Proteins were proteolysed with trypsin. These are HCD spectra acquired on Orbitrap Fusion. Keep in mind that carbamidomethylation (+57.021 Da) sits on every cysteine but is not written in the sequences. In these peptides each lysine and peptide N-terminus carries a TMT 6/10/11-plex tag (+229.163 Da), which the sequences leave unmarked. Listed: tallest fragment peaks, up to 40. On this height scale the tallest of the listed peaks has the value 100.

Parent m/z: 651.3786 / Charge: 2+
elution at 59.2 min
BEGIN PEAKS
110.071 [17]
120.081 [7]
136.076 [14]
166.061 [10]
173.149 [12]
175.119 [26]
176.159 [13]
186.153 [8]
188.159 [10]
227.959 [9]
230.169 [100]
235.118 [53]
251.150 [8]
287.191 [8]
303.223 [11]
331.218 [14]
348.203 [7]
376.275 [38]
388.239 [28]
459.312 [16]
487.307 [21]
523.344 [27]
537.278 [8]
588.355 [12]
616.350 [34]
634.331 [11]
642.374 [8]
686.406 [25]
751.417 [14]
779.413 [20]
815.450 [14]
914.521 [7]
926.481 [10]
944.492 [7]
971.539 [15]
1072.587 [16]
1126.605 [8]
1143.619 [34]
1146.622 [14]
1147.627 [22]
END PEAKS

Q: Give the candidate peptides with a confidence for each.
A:
1) TGVEYFK: 99%

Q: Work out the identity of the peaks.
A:
230.169	tag ion
376.275	y1
616.350	b4
388.239	b2
523.344	y2
686.406	y3
487.307	b3
779.413	b5
459.312	a3
971.539	y6
751.417	a5
136.076	imm Y
331.218	b1
815.450	y4
588.355	a4
303.223	a1
926.481	b6
642.374	precursor-H2O++
914.521	y5
120.081	imm F